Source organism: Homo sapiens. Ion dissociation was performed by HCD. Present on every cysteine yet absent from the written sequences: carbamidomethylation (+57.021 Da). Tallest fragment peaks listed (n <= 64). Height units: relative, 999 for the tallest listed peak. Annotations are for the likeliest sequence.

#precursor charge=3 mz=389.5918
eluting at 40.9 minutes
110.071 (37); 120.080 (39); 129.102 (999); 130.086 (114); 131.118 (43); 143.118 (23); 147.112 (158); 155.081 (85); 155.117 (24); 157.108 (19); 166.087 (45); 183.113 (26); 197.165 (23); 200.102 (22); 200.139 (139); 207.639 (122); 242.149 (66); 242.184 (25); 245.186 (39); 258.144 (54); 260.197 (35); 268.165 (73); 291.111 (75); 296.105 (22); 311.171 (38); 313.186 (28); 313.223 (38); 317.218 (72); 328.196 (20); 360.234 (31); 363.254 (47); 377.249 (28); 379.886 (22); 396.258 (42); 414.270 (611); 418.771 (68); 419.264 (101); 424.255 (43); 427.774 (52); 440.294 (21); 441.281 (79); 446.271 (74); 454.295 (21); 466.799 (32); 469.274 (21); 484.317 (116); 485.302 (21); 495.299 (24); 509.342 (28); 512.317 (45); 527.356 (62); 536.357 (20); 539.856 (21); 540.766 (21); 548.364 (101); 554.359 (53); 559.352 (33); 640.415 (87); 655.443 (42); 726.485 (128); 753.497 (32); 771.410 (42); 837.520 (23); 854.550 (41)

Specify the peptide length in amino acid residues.
It contains 11 residues.

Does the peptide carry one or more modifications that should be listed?
None.

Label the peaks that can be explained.
147.11 = y1 +K | 260.20 = y2 +L | 317.22 = y3 +G | 414.27 = y4 +P | 207.64 = y4++ | 527.36 = y5 +I | 655.44 = y6 +K | 726.49 = y7 +A | 854.55 = y8 +Q | 427.77 = y8++ | 484.32 = y9++ +I | 548.36 = y10++ +K | 200.14 = b2 +AK | 313.22 = b3 +I | 441.28 = b4 +Q | 512.32 = b5 +A | 640.42 = b6 +K | 753.50 = b7 +I | 377.25 = b7++ | 454.30 = b9++ +PG | 129.10 = y1-H2O | 130.09 = y1-NH3 | 242.18 = y2-H2O | 396.26 = y4-H2O | 837.52 = y8-NH3 | 419.26 = y8-NH3++ | 539.86 = y10-NH3++ | 183.11 = b2-NH3 | 424.26 = b4-NH3 | 495.30 = b5-NH3 | 155.08 = internal PG | 200.10 = internal QA | 242.15 = internal IQ | 268.17 = internal IPG | 313.19 = internal IQA | 328.20 = internal QAK

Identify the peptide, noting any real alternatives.
AKIQAKIPGLK, probability 99%

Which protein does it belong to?
Reticulon-4 (RTN4, Q9NQC3), residues 1178 to 1188.

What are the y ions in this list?
y1, y2, y3, y4, y5, y6, y7, y8, y9 and y10.